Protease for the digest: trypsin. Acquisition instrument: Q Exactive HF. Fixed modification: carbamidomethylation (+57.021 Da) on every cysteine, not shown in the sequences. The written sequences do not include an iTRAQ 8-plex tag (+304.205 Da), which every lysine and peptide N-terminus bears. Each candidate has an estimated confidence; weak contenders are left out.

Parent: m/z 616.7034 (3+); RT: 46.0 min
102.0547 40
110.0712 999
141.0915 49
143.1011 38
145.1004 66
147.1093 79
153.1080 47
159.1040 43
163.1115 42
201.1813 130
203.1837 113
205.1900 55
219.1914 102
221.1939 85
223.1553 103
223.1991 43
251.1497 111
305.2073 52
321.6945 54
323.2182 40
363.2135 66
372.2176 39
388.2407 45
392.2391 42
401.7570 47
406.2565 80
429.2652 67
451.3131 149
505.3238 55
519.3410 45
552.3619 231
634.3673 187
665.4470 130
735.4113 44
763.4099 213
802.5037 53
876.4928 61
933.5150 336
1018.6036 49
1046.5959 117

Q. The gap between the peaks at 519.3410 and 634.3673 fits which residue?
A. A difference of 115.0263 is observed; it matches aspartate (D), residue mass 115.0269.

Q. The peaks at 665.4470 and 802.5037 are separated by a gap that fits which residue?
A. The observed gap, 137.0567, agrees with the residue mass of histidine (H), 137.0589.

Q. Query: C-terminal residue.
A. The residue is lysine (K).

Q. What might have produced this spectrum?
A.
1. TLDELGIHLTK	firm, 99%

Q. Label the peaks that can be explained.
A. 102.0547 -> Imm-E, 110.0712 -> Imm-H, 223.1553 -> internal IH-CO, 251.1497 -> internal IH, 401.7570 -> y4++, 406.2565 -> b1+, 451.3131 -> y1+, 519.3410 -> b2+, 552.3619 -> y2+, 634.3673 -> b3+, 665.4470 -> y3+, 735.4113 -> a4+, 763.4099 -> b4+, 802.5037 -> y4+, 876.4928 -> b5+, 933.5150 -> b6+, 1018.6036 -> a7+, 1046.5959 -> b7+